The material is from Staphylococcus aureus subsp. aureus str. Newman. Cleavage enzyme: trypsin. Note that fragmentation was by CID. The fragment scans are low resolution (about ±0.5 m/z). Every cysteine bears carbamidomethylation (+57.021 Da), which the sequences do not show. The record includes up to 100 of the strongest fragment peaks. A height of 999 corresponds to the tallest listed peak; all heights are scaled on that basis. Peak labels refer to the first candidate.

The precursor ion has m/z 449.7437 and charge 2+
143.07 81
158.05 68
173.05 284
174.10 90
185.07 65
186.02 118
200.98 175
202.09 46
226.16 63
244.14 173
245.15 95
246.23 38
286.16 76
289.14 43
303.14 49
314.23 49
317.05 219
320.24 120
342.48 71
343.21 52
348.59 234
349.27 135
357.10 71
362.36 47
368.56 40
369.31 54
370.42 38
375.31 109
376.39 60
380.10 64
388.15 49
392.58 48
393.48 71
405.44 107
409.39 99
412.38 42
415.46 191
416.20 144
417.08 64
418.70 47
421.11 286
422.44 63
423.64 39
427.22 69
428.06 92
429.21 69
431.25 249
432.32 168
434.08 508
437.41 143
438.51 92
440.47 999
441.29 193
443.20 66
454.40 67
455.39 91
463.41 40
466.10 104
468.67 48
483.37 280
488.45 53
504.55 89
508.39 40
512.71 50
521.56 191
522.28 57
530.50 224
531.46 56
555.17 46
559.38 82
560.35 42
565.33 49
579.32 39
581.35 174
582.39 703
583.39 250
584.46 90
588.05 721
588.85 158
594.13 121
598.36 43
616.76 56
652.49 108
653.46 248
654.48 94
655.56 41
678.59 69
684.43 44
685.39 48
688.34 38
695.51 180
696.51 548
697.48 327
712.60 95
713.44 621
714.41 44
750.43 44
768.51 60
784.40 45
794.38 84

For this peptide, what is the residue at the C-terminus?
It is arginine (R).

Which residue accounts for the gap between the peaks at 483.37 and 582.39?
Measured gap 99.02 versus residue mass 99.07: a match to valine (V).

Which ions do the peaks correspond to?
{"158.05": "a2", "185.07": "y1", "186.02": "b2", "289.14": "a3", "317.05": "b3", "369.31": "y3", "416.20": "b4", "440.47": "parent-H2O(2+)", "483.37": "y4", "565.33": "y5-NH3", "582.39": "y5", "583.39": "y5+i", "713.44": "y6", "714.41": "b7", "784.40": "y7"}

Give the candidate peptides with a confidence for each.
NAMVNAIR(+10.01)
Confidence: very strong
Lower-ranked matches: n/a